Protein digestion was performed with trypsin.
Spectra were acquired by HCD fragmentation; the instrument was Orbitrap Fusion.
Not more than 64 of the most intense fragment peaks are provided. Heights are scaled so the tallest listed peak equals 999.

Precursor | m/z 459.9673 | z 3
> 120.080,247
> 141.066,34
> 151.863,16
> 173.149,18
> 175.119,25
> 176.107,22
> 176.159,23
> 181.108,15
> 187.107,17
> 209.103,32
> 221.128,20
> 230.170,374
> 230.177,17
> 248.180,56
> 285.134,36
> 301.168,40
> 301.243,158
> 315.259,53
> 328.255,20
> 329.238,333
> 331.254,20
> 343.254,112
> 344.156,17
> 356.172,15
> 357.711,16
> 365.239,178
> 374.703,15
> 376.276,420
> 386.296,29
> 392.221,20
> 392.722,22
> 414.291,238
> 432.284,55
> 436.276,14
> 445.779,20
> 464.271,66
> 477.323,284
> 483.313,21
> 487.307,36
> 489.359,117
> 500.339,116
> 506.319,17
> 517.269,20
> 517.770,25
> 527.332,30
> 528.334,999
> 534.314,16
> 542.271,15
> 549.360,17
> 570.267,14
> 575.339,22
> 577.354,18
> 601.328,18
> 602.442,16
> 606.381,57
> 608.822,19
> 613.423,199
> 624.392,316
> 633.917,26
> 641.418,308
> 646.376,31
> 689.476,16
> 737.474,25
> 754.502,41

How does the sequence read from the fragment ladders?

The precursor at m/z 459.9673 with charge 3+ has a neutral mass of 1376.880 Da.

y series, read from the C-terminus, beginning at water plus a proton (19.018):
y1 376.276: +357.258 = K(+229.16)
y2 477.323: +101.047 = T
y3 624.392: +147.069 = F
y4 737.474: +113.082 = L/I
Taking the last y ion from MH+ leaves 640.41 = an unread stretch

b series, reading in from the N-terminus, initial value a proton (1.007):
b1 343.254: +342.247 = L/I with the terminal +229.16
b2 414.291: +71.037 = A
b3 528.334: +114.043 = N
b4 641.418: +113.084 = L/I
b5 754.502: +113.084 = L/I
Subtract the last b ion from the whole peptide (MH+, less water): 605.37 = an unread stretch

[TMT6plex]-LANILFTK[TMT6plex] is the matched peptide, and its calculated mass is 1376.880 Da. Telling L from I takes more than these masses.

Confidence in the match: firm, 99%
Matched peaks: [(528.334, "b3"), (376.276, "y1"), (230.170, "whole tag"), (624.392, "y3"), (641.418, "b4"), (477.323, "y2"), (120.080, "imm F"), (414.291, "b2"), (613.423, "a4"), (500.339, "a3"), (343.254, "b1"), (606.381, "y3-H2O"), (315.259, "a1"), (754.502, "b5"), (386.296, "a2"), (737.474, "y4")]